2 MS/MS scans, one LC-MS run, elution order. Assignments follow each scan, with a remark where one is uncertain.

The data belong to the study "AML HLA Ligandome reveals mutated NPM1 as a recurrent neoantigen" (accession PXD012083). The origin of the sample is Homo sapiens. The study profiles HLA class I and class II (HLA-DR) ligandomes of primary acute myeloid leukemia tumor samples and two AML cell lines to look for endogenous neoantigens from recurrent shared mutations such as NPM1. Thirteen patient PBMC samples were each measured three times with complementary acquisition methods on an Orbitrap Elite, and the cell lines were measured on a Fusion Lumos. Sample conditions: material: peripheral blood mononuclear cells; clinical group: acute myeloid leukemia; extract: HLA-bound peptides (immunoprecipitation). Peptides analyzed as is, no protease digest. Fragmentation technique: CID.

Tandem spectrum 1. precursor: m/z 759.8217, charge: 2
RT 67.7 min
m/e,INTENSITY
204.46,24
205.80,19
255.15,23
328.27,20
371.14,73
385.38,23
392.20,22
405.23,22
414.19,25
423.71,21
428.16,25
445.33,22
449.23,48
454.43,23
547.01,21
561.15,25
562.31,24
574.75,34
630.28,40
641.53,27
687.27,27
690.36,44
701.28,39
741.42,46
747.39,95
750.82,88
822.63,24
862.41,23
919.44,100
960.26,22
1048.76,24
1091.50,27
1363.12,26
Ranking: no reliable match
Neutral mass: 1517.629 Da

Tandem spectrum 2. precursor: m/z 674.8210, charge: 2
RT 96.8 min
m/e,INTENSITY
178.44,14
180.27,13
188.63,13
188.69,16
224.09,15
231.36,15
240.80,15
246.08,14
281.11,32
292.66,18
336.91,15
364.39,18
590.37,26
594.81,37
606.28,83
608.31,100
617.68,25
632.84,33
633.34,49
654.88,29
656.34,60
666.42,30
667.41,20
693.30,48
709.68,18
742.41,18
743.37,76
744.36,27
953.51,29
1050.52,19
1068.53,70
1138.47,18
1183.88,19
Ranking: {"LREEGASPLDFD": 0.90}
Calculated monoisotopic mass: 1347.6307 Da; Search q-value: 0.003; Neutral mass: 1347.627 Da; Order not shown by the fragments: L1-A6, P8-L9
Explained peaks: 281.11 is y2 | 606.28 is y5 | 608.31 is b11++ | 656.34 is b6 | 693.30 is y6 | 743.37 is b7 | 953.51 is b9 | 1050.52 is b10-H2O | 1068.53 is b10